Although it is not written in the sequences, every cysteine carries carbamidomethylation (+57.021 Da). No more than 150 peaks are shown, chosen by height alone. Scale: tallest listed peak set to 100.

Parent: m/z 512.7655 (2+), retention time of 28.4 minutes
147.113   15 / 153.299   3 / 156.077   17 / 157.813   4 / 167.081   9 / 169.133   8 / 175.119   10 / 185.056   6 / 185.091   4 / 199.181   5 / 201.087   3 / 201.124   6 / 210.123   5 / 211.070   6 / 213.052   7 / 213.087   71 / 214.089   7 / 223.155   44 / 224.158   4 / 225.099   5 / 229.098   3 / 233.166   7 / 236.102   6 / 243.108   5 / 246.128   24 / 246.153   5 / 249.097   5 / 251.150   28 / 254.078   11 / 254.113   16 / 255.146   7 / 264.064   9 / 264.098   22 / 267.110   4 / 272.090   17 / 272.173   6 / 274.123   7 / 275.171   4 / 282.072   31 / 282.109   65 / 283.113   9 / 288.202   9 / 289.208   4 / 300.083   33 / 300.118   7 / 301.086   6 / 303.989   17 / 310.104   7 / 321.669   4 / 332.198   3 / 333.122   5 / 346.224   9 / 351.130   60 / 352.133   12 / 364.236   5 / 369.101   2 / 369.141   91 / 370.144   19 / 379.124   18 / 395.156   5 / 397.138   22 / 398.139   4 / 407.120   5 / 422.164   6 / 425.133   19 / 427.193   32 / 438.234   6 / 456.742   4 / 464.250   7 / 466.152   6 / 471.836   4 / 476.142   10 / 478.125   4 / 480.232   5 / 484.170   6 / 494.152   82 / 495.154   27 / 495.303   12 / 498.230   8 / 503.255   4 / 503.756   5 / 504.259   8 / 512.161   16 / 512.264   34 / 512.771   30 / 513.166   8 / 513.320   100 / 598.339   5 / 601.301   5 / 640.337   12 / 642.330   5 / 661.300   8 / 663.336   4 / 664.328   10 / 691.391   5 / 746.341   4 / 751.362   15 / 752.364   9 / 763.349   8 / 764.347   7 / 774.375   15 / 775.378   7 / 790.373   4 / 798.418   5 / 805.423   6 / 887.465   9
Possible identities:
#1 HIIYAPSSH: secure
Molecular formula: C47H69N13O13
Calculated monoisotopic mass: 1023.5138 Da
Backbone bonds with an ion: 7 of 8
Organism: Bos taurus
Observed mass: 1023.516 Da
Termini: one end was not made by the enzyme
Fragment assignments: 156.08 = y1; 243.11 = y2; 427.19 = y4; 498.23 = y5; 661.30 = y6; 774.38 = y7; 887.47 = y8; 251.15 = b2; 364.24 = b3; 598.34 = b5; 225.10 = y2-18; 346.22 = b3-18; 255.15 = b4-18^2+; 223.16 = a2; 503.76 = parent-18^2+; 504.26 = parent-17^2+; 224.16 = a2 iso1; 775.38 = y7 iso1

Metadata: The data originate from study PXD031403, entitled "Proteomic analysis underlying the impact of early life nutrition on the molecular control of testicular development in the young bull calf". Sample origin: Bos taurus. Sample details: material: testes parenchyma. Proteins were proteolysed with trypsin. MS2 spectra: HCD, acquired on Q Exactive.